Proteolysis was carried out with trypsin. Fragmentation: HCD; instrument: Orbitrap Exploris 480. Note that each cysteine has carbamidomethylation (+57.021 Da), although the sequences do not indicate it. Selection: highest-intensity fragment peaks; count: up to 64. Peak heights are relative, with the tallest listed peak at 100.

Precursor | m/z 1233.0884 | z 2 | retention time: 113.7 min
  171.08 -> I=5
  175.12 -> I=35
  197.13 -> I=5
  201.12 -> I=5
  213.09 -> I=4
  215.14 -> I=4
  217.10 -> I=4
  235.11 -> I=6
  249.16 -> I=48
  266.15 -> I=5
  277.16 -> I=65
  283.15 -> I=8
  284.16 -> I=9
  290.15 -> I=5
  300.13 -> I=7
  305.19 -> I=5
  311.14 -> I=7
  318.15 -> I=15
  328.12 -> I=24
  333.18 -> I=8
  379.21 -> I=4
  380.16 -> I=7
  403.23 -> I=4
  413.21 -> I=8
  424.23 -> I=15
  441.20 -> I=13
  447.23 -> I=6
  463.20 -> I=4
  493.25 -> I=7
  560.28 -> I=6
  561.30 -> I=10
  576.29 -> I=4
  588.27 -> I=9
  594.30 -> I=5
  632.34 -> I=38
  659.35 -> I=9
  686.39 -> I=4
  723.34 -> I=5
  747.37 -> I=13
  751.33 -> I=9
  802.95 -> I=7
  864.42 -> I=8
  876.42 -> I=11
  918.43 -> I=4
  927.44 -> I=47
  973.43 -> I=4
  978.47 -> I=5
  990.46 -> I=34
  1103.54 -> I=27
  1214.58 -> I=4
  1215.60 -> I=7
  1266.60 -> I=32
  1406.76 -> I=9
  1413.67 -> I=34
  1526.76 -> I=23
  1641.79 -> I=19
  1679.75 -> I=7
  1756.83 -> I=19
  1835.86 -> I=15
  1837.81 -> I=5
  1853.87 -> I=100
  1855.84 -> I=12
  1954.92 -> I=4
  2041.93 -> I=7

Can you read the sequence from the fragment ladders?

The 2+ precursor at m/z 1233.0884 corresponds to a neutral mass of 2464.162 Da.

Stepping through the y ions from the C-terminus, beginning from water plus a proton (19.018):
y1 175.12: +156.10 = R
y2 290.15: +115.03 = D
y3 403.23: +113.08 = L/I
y5 561.30: +158.07 = a gap (could be A + S, or G + T, in either order)
y6 632.34: +71.04 = A
y7 747.37: +115.03 = D
y8 876.42: +129.05 = E
y9 990.46: +114.04 = N
y10 1103.54: +113.08 = L/I
y11 1266.60: +163.06 = Y
y12 1413.67: +147.07 = F
y13 1526.76: +113.09 = L/I
y14 1641.79: +115.03 = D
y15 1756.83: +115.04 = possibly D
y16 1853.87: +97.04 = P
y17 1954.92: +101.05 = T
Mass difference, last y ion to MH+: 510.25 = an unassigned stretch

b series, N-terminal residue first, counted from a proton (1.007):
b2 277.16: +276.15 = a gap (could be L/I + Y, in either order)
b3 424.23: +147.07 = F

Between the cleavages of b 424.23 and y 1954.92, by the precursor mass: 87.03 = S

Combined: {276.15}FSTP{115.04}DLFYLNEDA{158.07}LDR. These steps give only the mass of each gap. Mass does not tell L from I, so L stands for either.

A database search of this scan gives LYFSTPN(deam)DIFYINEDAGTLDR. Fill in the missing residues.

LY weighs 276.147, for the gap of 276.15.
N(deam) weighs 115.027, for the gap of 115.04.
GT weighs 158.069, for the gap of 158.07.
Its calculated mass is 2464.143 Da, and the precursor gives 2464.162.

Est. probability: 99%
Annotated peaks:
1853.87  y16
277.16  b2
249.16  a2
927.44  y16²⁺
632.34  y6
175.12  y1
1413.67  y12
990.46  y9
1266.60  y11
1103.54  y10
328.12  internal-PN(deam)D
1526.76  y13
1756.83  y15
1641.79  y14
424.23  b3
1835.86  y16-H2O
747.37  y7
441.20  internal-PN(deam)DI
876.42  y8
561.30  y5
751.33  internal-PN(deam)DIFY
588.27  internal-PN(deam)DIF
283.15  internal-YF-CO
493.25  b4-H2O
311.14  internal-YF
235.11  internal-FS
594.30  b5-H2O
290.15  y2
197.13  internal-TL-H2O
217.10  internal-FS-H2O
215.14  internal-TL
973.43  y9-NH3
1954.92  y17
403.23  y3
918.43  y16-H2O²⁺
213.09  internal-PN(deam)